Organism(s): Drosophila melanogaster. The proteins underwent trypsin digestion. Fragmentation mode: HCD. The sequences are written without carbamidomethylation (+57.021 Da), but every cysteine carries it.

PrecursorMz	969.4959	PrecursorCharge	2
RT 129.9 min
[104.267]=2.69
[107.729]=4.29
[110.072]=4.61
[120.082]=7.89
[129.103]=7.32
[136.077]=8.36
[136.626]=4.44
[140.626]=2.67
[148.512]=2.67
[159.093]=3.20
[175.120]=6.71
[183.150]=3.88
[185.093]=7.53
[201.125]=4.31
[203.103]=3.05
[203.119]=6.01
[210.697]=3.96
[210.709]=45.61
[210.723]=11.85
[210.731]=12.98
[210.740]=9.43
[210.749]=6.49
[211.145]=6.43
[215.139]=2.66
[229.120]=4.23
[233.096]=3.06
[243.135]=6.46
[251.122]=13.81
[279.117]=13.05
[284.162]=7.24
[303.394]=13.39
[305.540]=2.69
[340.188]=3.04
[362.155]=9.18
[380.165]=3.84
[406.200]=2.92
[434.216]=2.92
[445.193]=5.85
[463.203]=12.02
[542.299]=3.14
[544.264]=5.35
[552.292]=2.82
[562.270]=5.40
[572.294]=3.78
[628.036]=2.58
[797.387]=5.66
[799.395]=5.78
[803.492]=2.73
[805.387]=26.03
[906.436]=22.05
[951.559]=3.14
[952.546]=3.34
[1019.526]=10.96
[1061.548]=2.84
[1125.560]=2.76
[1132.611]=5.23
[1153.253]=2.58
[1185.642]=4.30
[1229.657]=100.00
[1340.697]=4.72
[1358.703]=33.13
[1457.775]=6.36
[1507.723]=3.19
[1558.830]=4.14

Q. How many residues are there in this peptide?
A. It contains 16 residues.

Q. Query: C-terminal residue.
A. Arginine, symbol R.

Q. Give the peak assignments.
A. 120.082: imm F | 175.120: y1 | 183.150: internal-PL-CO | 185.093: internal-TT-H2O | 201.125: internal-TV | 203.103: internal-TT | 211.145: internal-PL | 215.139: internal-LT | 229.120: internal-VE | 233.096: internal-MT | 251.122: a2 | 279.117: b2 | 340.188: internal-EPL | 362.155: b3-H2O | 380.165: b3 | 463.203: b4-H2O | 562.270: b5-H2O | 805.387: y6 | 906.436: y7 | 1019.526: y8 | 1132.611: y9 | 1229.657: y10 | 1340.697: y11-H2O | 1358.703: y11 | 1457.775: y12 | 1558.830: y13

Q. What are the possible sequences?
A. FMTTVEPLLTPEEFQR
Chance of being right: 0.99

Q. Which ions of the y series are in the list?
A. y1, y6, y7, y8, y9, y10, y11, y12 and y13.